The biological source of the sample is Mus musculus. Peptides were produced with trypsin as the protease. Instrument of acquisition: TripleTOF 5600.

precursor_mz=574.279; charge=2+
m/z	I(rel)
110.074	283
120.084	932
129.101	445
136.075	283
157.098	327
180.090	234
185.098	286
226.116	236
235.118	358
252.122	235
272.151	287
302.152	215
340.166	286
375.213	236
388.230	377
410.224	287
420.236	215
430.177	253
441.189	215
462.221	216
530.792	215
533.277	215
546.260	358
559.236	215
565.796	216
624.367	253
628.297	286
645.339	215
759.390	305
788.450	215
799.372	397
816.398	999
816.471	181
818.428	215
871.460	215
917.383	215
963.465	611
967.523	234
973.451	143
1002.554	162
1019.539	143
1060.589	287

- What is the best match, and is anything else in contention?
  SPFGNQENVR, probability 99%

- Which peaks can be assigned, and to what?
  120.084 imm F
157.098 a2
302.152 internal PFG
388.230 y3
628.297 y5-NH3
645.339 y5
759.390 y6
799.372 y7-NH3
816.398 y7
963.465 y8
973.451 b9

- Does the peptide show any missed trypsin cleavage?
  No, none.